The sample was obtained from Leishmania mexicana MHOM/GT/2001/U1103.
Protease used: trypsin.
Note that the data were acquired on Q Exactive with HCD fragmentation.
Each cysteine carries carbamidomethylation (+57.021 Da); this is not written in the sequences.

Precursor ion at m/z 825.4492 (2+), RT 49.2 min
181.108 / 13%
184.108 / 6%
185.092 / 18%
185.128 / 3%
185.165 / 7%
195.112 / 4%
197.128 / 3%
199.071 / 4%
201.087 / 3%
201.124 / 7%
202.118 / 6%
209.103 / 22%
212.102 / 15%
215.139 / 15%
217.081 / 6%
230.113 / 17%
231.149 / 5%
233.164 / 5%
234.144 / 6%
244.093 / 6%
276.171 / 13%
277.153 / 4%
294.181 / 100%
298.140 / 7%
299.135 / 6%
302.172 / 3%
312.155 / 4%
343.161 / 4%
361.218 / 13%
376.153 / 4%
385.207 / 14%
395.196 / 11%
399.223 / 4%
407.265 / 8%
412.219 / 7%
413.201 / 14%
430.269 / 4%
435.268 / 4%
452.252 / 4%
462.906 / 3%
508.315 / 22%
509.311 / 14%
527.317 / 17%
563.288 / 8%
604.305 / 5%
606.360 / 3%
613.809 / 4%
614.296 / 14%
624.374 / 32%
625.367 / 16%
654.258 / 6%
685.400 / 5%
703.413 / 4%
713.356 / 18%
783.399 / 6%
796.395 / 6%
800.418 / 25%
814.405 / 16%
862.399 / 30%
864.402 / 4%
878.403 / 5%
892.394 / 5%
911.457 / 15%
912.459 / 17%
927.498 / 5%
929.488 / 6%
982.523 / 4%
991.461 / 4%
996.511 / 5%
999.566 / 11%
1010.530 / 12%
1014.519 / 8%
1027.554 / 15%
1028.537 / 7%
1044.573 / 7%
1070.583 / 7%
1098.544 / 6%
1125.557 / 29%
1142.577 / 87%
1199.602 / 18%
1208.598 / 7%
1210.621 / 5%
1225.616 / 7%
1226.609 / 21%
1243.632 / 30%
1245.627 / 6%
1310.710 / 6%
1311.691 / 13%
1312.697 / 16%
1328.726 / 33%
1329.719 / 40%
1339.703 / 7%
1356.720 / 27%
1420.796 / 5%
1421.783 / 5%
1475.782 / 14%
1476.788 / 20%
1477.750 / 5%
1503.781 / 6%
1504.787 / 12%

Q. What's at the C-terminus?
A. K, that is, lysine.

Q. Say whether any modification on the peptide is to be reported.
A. No, nothing to report.

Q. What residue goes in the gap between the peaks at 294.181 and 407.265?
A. Difference 113.084, in line with leucine or isoleucine (L/I) (residue mass 113.084).

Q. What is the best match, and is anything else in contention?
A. QTSIVRDQVDTLFK 0.99

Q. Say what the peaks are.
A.
y2	294.181
y3	407.265
y4	508.315
y12	1420.796
b2	230.113
b6	685.400
b7	800.418
b9	1027.554
b10	1142.577
b11	1243.632
b12	1356.720
b13	1503.781
y2-H2O	276.171
y2-NH3	277.153
y13-NH3	1504.787
b2-H2O	212.102
b3-H2O	299.135
b4-H2O	412.219
b4-NH3	413.201
b7-NH3	783.399
b8-NH3	911.457
b9-NH3	1010.530
b10-NH3	1125.557
b10-NH3^2	563.288
b11-H2O	1225.616
b11-NH3	1226.609
b11-NH3^2	613.809
b12-NH3	1339.703
a2	202.118
a12	1328.726
a13	1475.782
internal TL-H2O	197.128
internal DT-H2O	199.071
internal SI	201.124
internal TL	215.139
internal DT	217.081
internal DQ	244.093
internal TSI	302.172
internal DQV	343.161
b8-NH3 13C	912.459
a12 13C	1329.719
a13 13C	1476.788